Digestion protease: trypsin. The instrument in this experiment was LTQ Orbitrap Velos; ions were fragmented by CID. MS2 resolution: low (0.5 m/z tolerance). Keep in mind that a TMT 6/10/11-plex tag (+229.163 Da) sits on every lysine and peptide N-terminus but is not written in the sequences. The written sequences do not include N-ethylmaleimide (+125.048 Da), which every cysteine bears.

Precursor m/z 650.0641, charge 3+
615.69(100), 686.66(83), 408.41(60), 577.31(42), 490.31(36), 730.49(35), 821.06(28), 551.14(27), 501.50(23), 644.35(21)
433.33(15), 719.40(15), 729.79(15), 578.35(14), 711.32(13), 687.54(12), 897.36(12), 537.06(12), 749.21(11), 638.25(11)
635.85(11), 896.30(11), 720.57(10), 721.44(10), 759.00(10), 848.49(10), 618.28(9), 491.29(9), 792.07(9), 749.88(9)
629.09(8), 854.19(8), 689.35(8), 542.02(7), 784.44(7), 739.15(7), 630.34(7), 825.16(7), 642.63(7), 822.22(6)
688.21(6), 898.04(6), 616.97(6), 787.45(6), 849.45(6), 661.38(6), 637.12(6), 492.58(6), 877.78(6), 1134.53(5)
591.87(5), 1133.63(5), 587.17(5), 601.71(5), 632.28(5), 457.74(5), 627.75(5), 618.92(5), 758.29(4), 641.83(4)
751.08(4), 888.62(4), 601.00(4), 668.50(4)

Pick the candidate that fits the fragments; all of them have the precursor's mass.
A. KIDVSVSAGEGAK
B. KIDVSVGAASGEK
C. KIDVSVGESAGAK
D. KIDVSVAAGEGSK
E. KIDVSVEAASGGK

Candidate E. Match counts for b and y ions: 10 for A, 9 for B, 11 for C, 8 for D and 16 for E.

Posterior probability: 99%
Peak identities: 408.41 [b3++] | 433.33 [y2] | 490.31 [y3] | 491.29 [y3 iso1] | 501.50 [b5++] | 551.14 [b6++] | 577.31 [y4] | 578.35 [y4 iso1] | 615.69 [b7++] | 630.34 [y5-H2O] | 644.35 [precursor-H2O+++] | 686.66 [b9++] | 719.40 [y6] | 729.79 [b10++] | 848.49 [y7] | 849.45 [y7 iso1] | 1133.63 [y10]